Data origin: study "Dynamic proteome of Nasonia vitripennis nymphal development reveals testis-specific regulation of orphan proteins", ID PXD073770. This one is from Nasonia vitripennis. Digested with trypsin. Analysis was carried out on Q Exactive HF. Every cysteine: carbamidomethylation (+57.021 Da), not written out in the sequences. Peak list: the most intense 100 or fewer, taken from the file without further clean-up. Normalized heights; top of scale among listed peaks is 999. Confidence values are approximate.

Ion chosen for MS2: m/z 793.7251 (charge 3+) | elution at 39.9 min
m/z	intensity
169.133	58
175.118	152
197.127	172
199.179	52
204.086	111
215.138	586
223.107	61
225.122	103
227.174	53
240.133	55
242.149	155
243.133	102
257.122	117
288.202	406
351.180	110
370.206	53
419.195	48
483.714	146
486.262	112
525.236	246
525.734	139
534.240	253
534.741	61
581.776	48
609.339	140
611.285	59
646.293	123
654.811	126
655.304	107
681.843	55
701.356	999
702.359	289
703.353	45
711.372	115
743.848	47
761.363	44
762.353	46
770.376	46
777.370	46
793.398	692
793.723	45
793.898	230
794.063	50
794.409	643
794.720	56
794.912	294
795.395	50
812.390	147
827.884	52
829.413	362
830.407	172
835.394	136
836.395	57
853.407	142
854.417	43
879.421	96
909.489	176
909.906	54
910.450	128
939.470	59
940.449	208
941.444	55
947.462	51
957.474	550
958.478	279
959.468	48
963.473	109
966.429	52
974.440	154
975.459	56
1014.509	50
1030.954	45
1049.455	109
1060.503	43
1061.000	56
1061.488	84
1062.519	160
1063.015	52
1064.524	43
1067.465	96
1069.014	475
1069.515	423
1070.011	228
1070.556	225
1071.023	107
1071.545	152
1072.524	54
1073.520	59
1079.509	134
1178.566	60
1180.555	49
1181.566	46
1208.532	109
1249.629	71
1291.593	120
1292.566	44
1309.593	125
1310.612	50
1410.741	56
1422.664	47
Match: EIPGRGNEPEETIQQPNSDIR
Probability correct: 0.99
Calculated monoisotopic mass: 2378.1462 Da
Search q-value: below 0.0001
Precursor neutral mass: 2378.153 Da
Residues the ladder does not order: E1-I2, P3-E8, P9-E10, P16-D19
What each peak is: 175.12 is y1; 215.14 is a2; 225.12 is b2-H2O; 242.15 is int IQ; 243.13 is b2; 257.12 is int QQ; 288.20 is y2; 351.18 is y6++; 370.21 is int IQQ; 611.29 is int PGRGNE; 646.29 is b12-H2O++; 655.30 is b12++; 701.36 is y6; 702.36 is y6 isotope; 793.72 is parent+++; 794.06 is parent+++ isotope; 812.39 is y7-NH3; 829.41 is y7; 835.39 is b8-H2O; 836.40 is b8-H2O isotope; 853.41 is b8; 854.42 is b8 isotope; 879.42 is b16-H2O++; 939.47 is y8-H2O; 940.45 is y8-NH3; 941.44 is y8-NH3 isotope; 957.47 is y8; 958.48 is y8 isotope; 1060.50 is y19-NH3++; 1061.00 is y19-NH3++ isotope; 1061.49 is b10-H2O; 1069.01 is y19++; 1069.52 is y19++ isotope; 1070.01 is y19++ 2nd isotope; 1070.56 is y9; 1079.51 is b10; 1180.56 is a11; 1181.57 is a11 isotope; 1208.53 is b11; 1291.59 is b12-H2O; 1292.57 is b12-NH3; 1309.59 is b12; 1422.66 is b13